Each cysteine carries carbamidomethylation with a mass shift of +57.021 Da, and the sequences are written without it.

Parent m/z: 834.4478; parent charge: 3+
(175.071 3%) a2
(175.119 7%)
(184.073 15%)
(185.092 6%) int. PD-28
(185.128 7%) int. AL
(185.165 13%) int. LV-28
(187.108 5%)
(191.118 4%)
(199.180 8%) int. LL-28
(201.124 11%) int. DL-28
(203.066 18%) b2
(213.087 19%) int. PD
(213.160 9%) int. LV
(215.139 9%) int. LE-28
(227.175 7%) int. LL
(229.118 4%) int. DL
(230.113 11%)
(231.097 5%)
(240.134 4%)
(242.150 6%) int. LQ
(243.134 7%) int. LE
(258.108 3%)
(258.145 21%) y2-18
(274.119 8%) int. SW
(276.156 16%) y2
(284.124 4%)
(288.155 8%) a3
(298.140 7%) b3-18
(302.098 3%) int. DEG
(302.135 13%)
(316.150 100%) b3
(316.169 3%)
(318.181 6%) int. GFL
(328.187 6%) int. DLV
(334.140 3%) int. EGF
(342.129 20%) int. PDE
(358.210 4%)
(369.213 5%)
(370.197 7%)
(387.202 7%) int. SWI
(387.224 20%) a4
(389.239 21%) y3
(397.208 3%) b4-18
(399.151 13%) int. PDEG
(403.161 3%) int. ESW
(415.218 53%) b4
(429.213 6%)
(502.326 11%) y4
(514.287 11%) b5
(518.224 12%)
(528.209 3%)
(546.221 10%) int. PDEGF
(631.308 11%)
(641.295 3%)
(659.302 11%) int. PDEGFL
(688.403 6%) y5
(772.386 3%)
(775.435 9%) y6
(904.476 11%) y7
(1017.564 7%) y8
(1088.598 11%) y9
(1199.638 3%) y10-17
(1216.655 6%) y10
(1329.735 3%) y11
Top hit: SDLVVPDEGFLLQALESWIIEK
Estimated probability: 99%
Other possibilities: none close
Elemental formula: C116H181N25O36 | Monoisotopic mass: 2500.3101 Da | Error: +4.6 ppm | Measured neutral mass: 2500.322 Da | Order taken from the database: S1-D2, P6-L11, E21-K22

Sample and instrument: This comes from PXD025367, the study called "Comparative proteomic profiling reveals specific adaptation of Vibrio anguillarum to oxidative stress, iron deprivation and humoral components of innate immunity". Experimental condition: organism: Vibrio anguillarum. Protease: trypsin. Instrument used: Q Exactive. Fragmentation used: HCD.